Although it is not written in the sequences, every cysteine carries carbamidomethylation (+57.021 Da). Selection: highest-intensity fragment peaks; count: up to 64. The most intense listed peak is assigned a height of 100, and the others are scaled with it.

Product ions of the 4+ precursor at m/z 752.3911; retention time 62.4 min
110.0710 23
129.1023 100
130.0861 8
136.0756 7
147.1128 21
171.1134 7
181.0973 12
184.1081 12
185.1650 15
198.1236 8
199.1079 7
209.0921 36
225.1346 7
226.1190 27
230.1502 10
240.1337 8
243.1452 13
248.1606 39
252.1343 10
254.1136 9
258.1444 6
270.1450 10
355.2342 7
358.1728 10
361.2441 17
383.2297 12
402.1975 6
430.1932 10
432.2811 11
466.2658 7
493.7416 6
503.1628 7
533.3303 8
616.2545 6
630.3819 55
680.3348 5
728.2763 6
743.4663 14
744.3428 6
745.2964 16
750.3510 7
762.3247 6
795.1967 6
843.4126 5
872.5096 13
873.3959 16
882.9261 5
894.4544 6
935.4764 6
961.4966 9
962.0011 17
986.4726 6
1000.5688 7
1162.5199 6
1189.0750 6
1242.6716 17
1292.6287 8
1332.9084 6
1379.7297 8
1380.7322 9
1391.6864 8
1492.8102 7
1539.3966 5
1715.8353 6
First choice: NKDEEEKLVSN(deam)NILHNQQELPTALTK
P(correct): 55%
Next best: NKDEEEKLVSNN(deam)ILHNQQELPTALTK (prob. 40%)
The fragments leave the site open.
Source protein: Reticulon-4 (RTN4, Q9NQC3); Protein's organism: Homo sapiens; Precursor neutral mass: 3005.535 Da
Fragment ions (first sequence): 110.0710: Imm-H, 129.1023: y1-H2O, 130.0861: y1-NH3, 147.1128: y1, 171.1134: int(PT-CO), 181.0973: int(PT-H2O), 199.1079: int(PT), 225.1346: b2-H2O, 226.1190: b2-NH3, 230.1502: y2-H2O, 240.1337: int(EK-H2O), 243.1452: b2, 248.1606: y2, 252.1343: int(PTA-H2O), 258.1444: int(EK), 270.1450: int(PTA), 358.1728: b3, 361.2441: y3, 383.2297: int(LPTA), 430.1932: int(SN(deam)NI), 432.2811: y4, 493.7416: b8²⁺, 503.1628: int(DEEE), 533.3303: y5, 616.2545: b5, 630.3819: y6, 728.2763: b6-NH3, 743.4663: y7, 745.2964: b6, 872.5096: y8, 873.3959: b7, 961.4966: y17²⁺, 962.0011: y17²⁺+i, 986.4726: b8, 1000.5688: y9, 1189.0750: b20²⁺, 1242.6716: y11, 1379.7297: y12, 1380.7322: y12+i, 1492.8102: y13

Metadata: Source species: Homo sapiens. Experimental condition: clinical group: histologically normal; time: adult; material: frontal cortex; extract: SDS-PAGE gel protein fractionation; method: gel fractionation, LTQ Orbitrap Elite; fraction: 04. The peptides result from digestion with trypsin. The fragments were produced by HCD.